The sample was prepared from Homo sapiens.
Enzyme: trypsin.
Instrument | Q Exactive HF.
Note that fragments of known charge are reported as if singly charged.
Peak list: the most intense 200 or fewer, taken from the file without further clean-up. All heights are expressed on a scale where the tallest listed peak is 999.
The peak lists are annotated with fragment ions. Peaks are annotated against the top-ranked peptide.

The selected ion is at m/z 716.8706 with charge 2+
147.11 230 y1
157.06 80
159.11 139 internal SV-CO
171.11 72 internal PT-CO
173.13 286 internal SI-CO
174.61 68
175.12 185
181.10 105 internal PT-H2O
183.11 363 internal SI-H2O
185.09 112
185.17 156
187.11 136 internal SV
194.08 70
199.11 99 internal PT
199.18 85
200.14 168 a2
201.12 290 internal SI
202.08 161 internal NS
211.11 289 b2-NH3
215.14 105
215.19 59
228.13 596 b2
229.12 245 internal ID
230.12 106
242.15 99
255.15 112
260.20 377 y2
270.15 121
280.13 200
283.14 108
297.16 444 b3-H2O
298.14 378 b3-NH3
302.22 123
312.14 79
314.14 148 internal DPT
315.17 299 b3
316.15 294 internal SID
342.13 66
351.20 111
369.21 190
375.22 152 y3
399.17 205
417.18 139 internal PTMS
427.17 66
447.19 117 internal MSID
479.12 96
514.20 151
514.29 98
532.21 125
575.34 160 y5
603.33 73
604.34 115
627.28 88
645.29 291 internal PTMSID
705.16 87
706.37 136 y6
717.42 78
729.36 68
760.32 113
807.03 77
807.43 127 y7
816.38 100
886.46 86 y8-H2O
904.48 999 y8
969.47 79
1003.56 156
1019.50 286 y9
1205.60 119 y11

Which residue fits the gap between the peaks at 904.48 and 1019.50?
The spacing comes out at 115.02. That corresponds to aspartate (D), residue mass 115.03.

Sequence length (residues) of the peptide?
Residues: 13.

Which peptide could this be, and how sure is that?
LNSVDPTMSIDLK (prob. 99%)

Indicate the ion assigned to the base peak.
m/z 904.48 is labelled y8, which refers to the last 8 residues (PTMSIDLK), charge 1+.